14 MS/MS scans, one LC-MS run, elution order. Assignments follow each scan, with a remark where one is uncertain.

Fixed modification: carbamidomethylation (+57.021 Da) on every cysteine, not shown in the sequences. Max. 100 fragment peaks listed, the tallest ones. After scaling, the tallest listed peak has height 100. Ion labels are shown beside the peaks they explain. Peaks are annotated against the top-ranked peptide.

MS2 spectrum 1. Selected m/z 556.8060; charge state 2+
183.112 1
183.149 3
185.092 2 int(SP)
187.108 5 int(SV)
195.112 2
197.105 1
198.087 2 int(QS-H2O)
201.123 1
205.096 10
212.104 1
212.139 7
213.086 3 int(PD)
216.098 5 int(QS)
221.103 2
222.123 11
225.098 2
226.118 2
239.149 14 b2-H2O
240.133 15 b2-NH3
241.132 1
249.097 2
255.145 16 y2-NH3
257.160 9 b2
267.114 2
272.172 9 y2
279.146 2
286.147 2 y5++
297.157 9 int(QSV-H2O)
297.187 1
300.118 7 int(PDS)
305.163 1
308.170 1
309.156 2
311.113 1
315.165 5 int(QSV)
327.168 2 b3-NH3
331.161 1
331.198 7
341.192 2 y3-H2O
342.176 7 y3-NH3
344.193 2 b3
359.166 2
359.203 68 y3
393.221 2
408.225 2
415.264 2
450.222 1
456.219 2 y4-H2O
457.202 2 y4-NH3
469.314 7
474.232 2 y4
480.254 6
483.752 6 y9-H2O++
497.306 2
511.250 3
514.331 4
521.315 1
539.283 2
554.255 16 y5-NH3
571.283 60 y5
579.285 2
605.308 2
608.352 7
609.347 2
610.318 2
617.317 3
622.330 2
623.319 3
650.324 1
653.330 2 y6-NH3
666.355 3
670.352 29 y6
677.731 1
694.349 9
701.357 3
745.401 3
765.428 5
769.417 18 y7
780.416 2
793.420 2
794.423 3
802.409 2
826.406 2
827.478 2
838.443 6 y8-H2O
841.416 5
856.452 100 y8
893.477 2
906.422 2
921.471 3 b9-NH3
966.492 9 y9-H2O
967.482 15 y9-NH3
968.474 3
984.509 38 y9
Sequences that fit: {"KQSVVPDSPR": 0.99}
Theoretical neutral mass: 1111.5986 Da | Residues whose order the peaks leave open: P9-R10

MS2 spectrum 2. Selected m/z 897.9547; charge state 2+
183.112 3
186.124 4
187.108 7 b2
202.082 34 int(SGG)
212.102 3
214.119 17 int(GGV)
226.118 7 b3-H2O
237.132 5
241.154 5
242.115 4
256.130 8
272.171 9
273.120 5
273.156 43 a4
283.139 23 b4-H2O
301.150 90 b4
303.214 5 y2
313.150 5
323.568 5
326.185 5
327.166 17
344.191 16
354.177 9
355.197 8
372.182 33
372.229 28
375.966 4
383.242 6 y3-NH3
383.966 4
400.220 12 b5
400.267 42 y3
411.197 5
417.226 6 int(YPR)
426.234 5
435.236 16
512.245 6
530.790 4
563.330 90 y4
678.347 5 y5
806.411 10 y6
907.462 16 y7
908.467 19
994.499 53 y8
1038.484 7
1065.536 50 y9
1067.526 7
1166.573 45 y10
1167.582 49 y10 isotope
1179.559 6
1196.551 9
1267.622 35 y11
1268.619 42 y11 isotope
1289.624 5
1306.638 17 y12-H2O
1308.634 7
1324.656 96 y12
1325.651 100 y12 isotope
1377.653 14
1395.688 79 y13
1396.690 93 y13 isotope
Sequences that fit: {"VSGGVAGTTASTQDYPRK": 0.99}
Theoretical neutral mass: 1793.8908 Da | Residues whose order the peaks leave open: V1-S2, R17-K18

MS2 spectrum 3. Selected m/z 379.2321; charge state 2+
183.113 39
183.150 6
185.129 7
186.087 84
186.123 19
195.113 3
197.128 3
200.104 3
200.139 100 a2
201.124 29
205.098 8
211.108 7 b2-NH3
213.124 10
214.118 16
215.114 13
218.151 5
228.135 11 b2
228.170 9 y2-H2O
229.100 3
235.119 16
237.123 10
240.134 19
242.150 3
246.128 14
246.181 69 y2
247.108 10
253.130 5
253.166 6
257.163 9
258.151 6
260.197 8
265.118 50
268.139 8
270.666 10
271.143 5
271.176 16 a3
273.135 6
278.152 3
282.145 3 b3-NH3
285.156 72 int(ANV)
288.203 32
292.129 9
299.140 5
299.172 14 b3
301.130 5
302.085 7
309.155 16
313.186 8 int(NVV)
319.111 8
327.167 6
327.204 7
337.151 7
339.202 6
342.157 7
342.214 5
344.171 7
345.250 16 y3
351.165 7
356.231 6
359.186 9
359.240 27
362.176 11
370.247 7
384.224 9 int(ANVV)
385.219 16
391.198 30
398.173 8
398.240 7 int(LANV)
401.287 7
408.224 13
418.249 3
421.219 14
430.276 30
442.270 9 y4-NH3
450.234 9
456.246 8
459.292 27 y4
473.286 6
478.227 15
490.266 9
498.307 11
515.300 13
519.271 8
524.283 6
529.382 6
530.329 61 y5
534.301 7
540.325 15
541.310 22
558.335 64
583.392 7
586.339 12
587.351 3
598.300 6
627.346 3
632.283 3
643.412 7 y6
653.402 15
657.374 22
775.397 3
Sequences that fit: {"NLANVVK": 0.95}
Theoretical neutral mass: 756.4494 Da | Residues whose order the peaks leave open: V6-K7

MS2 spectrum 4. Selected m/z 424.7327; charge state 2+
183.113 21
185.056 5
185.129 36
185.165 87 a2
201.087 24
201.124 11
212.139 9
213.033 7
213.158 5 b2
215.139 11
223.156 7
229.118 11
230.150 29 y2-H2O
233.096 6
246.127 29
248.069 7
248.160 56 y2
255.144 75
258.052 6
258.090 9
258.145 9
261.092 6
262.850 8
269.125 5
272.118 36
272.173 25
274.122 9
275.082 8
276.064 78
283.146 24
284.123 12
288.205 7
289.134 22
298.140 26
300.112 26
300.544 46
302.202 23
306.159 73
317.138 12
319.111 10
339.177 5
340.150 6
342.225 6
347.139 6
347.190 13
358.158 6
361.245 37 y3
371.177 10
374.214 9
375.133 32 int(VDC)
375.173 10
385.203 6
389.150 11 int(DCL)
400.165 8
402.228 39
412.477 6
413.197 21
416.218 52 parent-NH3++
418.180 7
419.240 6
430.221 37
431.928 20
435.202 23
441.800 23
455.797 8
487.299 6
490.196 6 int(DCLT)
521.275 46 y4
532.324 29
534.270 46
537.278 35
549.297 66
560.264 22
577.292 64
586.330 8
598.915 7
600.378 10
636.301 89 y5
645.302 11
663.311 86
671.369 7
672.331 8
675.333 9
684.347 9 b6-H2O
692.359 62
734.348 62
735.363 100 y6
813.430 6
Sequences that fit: {"LVDCLTK": 0.99}
Theoretical neutral mass: 847.4473 Da | Residues whose order the peaks leave open: T6-K7

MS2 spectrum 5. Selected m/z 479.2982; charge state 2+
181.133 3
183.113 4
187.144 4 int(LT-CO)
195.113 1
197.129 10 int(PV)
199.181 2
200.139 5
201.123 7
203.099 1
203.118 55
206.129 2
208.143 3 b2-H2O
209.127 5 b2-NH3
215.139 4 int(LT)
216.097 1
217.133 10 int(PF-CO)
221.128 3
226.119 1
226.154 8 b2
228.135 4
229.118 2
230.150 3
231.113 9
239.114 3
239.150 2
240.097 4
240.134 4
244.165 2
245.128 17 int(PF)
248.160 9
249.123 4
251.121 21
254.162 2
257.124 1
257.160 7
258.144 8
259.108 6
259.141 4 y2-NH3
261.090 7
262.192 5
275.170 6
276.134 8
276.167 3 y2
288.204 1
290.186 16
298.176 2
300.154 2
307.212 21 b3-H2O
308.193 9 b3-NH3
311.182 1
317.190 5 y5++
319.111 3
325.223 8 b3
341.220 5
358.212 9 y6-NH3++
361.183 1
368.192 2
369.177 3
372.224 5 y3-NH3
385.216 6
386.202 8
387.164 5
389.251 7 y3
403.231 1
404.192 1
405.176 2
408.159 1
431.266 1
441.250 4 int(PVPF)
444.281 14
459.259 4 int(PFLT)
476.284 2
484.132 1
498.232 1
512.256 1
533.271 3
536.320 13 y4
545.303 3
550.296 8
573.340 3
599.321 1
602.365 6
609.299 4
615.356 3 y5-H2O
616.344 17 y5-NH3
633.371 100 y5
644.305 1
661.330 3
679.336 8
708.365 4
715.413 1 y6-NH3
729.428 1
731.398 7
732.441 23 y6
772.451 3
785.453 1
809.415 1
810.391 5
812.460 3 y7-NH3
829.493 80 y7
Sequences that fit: {"KPVPFLTR": 0.99}
Theoretical neutral mass: 956.5807 Da | Residues whose order the peaks leave open: T7-R8
Looks chimeric with: FMEFQQK/2 at m/z 479.23, with y2 (275.170), y3 (403.231), b3 (408.159), y4 (550.296), y5 (679.336)

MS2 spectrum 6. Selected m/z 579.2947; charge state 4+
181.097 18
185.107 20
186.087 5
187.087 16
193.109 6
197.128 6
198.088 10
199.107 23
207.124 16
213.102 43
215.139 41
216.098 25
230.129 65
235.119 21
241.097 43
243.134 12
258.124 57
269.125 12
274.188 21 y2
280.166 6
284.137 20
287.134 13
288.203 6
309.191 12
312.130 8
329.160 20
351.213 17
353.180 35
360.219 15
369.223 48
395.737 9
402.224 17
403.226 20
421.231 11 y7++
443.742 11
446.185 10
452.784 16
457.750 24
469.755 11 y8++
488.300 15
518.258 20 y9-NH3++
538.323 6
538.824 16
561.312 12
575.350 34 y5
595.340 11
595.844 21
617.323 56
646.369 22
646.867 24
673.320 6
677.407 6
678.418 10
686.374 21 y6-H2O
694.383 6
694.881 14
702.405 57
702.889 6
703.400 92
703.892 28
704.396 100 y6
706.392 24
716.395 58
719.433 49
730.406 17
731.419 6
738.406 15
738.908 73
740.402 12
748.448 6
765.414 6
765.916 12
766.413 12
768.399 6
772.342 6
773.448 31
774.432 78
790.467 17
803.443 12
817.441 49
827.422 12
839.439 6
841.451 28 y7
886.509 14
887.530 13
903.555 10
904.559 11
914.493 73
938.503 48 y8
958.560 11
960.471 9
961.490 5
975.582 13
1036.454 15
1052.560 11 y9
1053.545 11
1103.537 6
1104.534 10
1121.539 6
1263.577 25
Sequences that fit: {"LCERPQTYTLNPHETISVR": 0.90}
Theoretical neutral mass: 2313.1536 Da | Residues whose order the peaks leave open: L1-L10, T15-S17, V18-R19
Looks chimeric with: WAANTNTALAPPRPPR/3 at m/z 578.31, with b2 (258.124), b3 (329.160), y3 (369.223), y6 (719.433), y7 (790.467), y8 (903.555)

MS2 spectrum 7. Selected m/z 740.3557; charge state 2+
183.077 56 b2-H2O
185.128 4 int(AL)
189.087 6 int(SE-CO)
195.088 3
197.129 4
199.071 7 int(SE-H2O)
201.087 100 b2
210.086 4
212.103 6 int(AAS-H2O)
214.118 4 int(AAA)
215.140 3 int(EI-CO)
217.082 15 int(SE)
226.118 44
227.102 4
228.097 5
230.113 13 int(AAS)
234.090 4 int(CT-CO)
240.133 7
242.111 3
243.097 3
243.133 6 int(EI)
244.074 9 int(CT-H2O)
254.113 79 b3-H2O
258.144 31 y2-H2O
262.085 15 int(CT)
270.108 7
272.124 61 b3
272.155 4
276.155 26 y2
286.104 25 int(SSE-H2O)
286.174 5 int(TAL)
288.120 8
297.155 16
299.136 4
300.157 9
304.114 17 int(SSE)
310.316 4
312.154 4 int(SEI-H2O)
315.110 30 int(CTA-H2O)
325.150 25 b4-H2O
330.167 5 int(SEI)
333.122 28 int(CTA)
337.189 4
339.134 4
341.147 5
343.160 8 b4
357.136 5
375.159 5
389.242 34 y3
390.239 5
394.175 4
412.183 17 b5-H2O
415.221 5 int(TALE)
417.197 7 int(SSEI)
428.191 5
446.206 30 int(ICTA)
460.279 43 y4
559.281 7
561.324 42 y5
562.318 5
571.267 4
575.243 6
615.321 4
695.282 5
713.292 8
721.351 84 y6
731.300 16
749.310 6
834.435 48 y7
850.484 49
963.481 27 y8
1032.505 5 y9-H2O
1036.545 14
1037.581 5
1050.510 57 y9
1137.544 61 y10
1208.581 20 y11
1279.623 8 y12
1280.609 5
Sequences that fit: {"EAAASSEICTALEK": 0.99}
Theoretical neutral mass: 1478.6923 Da | Residues whose order the peaks leave open: E1-A2, E13-K14

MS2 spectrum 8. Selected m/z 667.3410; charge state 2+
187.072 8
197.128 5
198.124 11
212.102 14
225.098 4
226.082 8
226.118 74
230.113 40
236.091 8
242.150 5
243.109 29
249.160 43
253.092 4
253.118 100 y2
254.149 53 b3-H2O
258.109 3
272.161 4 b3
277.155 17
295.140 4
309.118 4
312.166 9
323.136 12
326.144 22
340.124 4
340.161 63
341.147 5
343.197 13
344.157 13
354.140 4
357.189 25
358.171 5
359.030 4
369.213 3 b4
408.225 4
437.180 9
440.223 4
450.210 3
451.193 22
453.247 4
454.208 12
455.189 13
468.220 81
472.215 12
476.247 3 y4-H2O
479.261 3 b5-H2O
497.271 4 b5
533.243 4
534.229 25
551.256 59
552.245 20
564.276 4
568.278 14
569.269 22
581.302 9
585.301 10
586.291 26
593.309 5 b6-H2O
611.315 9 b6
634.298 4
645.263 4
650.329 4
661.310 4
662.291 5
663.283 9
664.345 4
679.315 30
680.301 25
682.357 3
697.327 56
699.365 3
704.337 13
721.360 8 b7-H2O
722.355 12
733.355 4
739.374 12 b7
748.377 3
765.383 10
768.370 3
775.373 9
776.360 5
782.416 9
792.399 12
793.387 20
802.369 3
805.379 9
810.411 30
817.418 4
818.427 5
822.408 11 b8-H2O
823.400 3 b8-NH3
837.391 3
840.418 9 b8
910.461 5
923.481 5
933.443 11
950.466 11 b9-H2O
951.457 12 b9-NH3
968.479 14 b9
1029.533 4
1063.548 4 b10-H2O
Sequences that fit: {"ASLPQNQTQLYA": 0.99}
Theoretical neutral mass: 1332.6674 Da | Residues whose order the peaks leave open: A1-L3, Y11-A12

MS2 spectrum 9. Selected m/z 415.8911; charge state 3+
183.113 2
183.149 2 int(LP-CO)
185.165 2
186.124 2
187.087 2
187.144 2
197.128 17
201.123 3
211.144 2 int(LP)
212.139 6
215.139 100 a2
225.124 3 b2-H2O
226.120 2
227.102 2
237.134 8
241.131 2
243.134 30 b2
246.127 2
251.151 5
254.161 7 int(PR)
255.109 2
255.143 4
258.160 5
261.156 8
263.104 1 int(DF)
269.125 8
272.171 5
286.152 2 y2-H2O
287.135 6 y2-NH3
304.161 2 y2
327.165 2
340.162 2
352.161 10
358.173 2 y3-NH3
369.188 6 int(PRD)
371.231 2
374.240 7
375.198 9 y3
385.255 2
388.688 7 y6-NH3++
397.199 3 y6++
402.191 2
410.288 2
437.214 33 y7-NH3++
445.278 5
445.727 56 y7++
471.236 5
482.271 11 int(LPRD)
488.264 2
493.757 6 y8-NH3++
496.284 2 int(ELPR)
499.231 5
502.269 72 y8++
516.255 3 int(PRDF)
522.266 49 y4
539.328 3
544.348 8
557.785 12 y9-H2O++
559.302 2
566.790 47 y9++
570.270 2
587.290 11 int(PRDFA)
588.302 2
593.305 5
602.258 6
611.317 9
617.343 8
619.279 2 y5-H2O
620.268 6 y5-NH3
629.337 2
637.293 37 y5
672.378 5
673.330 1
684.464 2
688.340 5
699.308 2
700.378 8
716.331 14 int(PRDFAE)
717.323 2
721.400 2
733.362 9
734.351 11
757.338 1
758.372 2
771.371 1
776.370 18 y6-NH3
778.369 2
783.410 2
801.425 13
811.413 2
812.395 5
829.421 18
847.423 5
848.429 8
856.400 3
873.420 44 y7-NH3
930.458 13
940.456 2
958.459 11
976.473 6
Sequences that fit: {"LELPRDFAER": 0.99}
Theoretical neutral mass: 1244.6513 Da | Residues whose order the peaks leave open: E9-R10

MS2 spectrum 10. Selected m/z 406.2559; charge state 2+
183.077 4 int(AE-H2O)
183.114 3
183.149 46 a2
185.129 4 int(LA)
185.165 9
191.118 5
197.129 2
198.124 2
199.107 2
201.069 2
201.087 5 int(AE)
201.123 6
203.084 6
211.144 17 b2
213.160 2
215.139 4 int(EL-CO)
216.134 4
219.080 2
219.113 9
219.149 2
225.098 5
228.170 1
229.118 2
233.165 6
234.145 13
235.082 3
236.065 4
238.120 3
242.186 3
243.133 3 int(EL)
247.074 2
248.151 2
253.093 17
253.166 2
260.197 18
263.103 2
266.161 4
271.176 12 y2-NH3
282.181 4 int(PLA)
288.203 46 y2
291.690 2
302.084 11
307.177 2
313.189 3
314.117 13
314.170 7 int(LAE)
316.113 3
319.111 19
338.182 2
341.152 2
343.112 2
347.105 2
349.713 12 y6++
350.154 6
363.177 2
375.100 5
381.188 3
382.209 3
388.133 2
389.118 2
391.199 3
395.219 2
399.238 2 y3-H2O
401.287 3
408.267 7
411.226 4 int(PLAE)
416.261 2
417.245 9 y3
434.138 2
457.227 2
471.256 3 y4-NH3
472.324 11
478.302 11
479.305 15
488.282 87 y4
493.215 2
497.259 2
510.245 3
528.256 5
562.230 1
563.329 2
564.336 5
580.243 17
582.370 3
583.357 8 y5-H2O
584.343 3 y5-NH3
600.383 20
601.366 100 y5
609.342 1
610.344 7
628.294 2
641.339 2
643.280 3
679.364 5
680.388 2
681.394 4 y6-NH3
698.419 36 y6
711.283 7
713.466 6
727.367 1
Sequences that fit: {"LPLAELR": 0.80}

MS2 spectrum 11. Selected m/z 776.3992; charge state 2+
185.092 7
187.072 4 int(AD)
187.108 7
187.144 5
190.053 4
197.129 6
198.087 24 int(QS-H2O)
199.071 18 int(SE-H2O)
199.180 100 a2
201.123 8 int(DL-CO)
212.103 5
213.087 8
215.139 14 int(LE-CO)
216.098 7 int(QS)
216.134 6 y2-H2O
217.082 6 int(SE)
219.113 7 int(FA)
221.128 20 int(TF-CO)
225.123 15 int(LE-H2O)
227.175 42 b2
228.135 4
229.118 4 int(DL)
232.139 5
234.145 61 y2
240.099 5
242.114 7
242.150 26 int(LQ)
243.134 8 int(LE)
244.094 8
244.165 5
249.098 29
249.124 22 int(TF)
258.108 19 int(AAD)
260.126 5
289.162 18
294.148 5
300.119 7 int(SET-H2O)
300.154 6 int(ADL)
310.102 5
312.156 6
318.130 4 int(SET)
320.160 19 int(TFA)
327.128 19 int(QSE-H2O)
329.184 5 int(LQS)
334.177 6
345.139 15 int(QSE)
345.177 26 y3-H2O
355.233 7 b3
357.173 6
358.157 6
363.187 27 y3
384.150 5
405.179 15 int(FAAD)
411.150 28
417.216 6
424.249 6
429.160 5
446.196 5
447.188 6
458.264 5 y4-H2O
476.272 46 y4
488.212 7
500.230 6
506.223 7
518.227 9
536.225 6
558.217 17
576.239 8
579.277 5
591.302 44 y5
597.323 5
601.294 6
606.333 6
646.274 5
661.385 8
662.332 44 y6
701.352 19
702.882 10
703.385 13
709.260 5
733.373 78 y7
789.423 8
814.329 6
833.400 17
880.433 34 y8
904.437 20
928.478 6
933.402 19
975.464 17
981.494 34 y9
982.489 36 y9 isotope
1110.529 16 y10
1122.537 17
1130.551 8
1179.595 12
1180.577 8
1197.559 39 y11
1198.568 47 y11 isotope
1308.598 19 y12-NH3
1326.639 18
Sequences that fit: {"ILQSETFAADLESK": 0.99}
Theoretical neutral mass: 1550.7828 Da | Residues whose order the peaks leave open: S13-K14

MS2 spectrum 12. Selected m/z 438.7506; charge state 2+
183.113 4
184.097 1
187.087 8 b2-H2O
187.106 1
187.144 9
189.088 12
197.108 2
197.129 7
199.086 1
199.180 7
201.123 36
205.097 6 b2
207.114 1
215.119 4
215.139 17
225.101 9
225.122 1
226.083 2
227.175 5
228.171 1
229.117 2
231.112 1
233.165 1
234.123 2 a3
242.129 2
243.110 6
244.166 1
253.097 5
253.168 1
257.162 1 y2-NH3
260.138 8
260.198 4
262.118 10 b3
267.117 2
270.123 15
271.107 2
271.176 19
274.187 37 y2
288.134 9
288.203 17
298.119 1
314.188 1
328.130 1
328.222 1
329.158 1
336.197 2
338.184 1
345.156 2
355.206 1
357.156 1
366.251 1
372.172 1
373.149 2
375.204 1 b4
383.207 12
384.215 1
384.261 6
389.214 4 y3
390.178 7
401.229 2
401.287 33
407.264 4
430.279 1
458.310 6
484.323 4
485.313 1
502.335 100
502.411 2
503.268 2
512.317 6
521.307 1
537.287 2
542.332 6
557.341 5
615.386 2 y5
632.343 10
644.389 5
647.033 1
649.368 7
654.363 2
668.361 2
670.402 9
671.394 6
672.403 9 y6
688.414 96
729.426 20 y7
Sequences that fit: {"FGGLLDVR": 0.90}
Theoretical neutral mass: 875.4865 Da | Residues whose order the peaks leave open: V7-R8

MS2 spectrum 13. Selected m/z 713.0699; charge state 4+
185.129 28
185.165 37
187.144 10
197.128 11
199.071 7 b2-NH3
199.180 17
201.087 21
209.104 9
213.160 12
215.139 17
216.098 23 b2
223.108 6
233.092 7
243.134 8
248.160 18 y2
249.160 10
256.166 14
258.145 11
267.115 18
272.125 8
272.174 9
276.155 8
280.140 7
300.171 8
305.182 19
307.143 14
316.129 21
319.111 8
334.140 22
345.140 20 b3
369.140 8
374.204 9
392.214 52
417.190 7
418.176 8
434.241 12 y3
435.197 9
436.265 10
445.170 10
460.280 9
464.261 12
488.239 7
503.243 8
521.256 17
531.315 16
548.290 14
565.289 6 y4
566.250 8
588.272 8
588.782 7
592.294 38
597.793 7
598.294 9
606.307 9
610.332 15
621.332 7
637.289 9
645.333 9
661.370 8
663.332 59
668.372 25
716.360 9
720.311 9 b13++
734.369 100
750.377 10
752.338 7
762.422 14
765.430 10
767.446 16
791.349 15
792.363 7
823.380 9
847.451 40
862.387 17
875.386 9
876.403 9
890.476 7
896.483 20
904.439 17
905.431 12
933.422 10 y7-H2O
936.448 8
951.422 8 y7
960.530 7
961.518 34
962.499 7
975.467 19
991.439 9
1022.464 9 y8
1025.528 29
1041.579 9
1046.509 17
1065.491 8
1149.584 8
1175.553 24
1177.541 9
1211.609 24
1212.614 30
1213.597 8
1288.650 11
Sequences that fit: {"TNEIQNVAMHDGEM[+15.9949]QIAEEQMWTK": 0.70, "TNEIQNVAM[+15.9949]HDGEMQIAEEQMWTK": 0.20}
The peaks do not settle the modification site.
Looks chimeric with: YSTIAQTLLQCK/2 at m/z 713.37, with y2 (307.143), y4 (548.290), y5 (661.370), y6 (762.422), y7 (890.476), y8 (961.518)

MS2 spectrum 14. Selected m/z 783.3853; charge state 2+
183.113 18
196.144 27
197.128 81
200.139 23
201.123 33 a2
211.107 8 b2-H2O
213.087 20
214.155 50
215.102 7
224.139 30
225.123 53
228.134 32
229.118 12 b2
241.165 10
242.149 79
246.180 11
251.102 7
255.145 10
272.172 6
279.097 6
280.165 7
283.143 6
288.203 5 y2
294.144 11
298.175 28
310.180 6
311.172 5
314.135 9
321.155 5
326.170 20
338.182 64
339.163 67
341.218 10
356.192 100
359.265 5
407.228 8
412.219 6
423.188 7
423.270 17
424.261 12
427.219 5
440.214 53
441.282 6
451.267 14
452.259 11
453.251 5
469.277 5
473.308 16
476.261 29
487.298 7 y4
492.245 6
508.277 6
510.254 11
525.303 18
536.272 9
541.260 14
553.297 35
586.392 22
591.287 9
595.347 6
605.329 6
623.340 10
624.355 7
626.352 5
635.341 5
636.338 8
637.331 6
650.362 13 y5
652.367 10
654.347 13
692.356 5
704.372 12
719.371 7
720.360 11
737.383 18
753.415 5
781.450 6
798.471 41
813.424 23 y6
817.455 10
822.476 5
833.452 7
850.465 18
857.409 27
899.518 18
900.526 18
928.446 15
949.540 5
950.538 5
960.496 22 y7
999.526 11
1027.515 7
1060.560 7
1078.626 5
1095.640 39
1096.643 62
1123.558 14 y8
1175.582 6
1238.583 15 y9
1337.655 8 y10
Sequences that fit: {"EVVDYFYYAQIR": 0.90}
Theoretical neutral mass: 1564.7562 Da | Residues whose order the peaks leave open: E1-V2, A9-Q10, I11-R12
Looks chimeric with: QLNIPVTPDLNIVK/2 at m/z 782.46, with b2 (242.149), y2 (246.180), b3 (356.192), y3 (359.265), b4 (469.277), y4 (473.308), y5 (586.392), y7 (798.471), y8 (899.518), y10 (1095.640)

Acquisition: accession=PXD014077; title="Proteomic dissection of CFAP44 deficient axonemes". This sample is of Leishmania mexicana MHOM/GT/2001/U1103 origin. Promastigotes extracted with 1% octylglucoside, then 1M NaCl; flagellar skeletons purified by sucrose gradient centrifugation; FASP tryptic digestion; LC-MS/MS on Q Exactive; label-free quantitation (SINQ). Sample conditions: strain: MHOM/GT/2001/U1103 Cas9 T7; material: flagellar skeletons (axonemes) of promastigotes; genotype: parental (Cas9 T7); extract: detergent- and salt-insoluble flagellar skeleton fraction. The protein sample was treated with trypsin for digestion. Spectra were acquired by HCD fragmentation; the instrument was Q Exactive.